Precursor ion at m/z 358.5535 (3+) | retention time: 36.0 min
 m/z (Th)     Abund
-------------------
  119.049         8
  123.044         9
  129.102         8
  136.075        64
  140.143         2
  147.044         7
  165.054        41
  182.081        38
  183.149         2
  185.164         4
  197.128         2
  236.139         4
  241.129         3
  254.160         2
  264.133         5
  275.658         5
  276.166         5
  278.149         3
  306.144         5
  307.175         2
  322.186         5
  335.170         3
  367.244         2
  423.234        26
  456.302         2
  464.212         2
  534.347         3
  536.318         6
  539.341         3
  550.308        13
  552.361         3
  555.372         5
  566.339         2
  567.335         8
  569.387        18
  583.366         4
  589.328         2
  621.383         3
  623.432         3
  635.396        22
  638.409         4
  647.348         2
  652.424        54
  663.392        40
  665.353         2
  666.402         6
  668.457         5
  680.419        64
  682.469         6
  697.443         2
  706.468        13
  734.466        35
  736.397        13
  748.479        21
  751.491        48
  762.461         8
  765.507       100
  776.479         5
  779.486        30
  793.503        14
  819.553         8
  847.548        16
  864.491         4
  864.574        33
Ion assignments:
- 136.075: imm Y
- 182.081: y1
- 183.149: a2
- 367.244: b3
- 534.347: b5-H2O
- 552.361: b5
- 567.335: internal-PRKGQ
- 652.424: a6
- 663.392: b6-NH3
- 680.419: b6
- 765.507: a7
- 776.479: b7-NH3
- 793.503: b7
ID: LPRKGQLVY
Match probability: 99%
Formula: C50H84N14O12 | Calculated monoisotopic mass: 1072.6393 Da | Precursor mass error: -0.6 ppm | Matched intensity: 45% | Bond coverage: 5 of 8 | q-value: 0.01 | From protein: Protein FAM171B (FAM171B, Q6P995) | Precursor neutral mass: 1072.639 Da
Likely co-fragmented peptide: NPKAEITRF/3 at m/z 359.20, with y2 322.186, y3 423.234, y4 536.318, y6 736.397, y7 864.491

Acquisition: Experimental condition: organism: Homo sapiens infected with Mycobacterium bovis BCG; strain: THP-1; material: macrophage-like cells (PMA-differentiated); treatment: infection with BCG-GFP; extract: HLA class I-bound peptides (W6/32 immunoprecipitation); fraction: pooled odd HPLC fractions. The peptides under study were measured in the absence of a protease digestion step. The experiment used Orbitrap Fusion Lumos as its mass spectrometer.